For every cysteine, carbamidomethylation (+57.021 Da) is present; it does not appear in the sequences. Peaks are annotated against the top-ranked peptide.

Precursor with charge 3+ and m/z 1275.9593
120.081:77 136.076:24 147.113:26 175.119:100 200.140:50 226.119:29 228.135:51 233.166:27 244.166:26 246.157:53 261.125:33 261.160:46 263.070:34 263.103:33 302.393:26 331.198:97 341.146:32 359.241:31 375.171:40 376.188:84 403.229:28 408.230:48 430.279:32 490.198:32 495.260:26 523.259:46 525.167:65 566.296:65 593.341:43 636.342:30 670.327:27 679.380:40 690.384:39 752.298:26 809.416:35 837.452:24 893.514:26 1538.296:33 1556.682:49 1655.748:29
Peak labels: 175.12 y1 +R, 403.23 y3 +LD, 566.30 y4 +Y, 679.38 y5 +I, 893.51 y7 +TI, 228.14 b2 +NL, 375.17 b3 +M[Oxidation], 490.20 b4 +D, 752.30 b6 +FD, 200.14 a2, 341.15 int(DPQ), 525.17 int(M[Oxidation]DFD), 120.08 immonium F, 136.08 immonium Y
Candidate peptides:
  NLM[Oxidation]DFDPQTDQPDQLFALLESAANK[GG]TIIYLDR 0.90
Formula: C168H261N43O57S
Calculated monoisotopic mass: 3824.8567 Da
Mass error: -0.2 ppm
Bonds covered: 9 of 31
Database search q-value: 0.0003
Protein match: Midasin (MDN1, Q9NU22)

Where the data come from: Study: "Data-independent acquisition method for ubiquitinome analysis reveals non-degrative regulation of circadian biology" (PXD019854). Sample organism: Homo sapiens. Experimental condition: strain: U2OS; material: cells; treatment: MG132 (proteasome inhibitor); dose: 10 µM; time: 4 h; medium: DMEM with 10% fetal bovine serum; extract: diGly (K-ε-GG) antibody enrichment; fraction: pool P2. The digesting enzyme was trypsin. Acquisition: HCD on Q Exactive.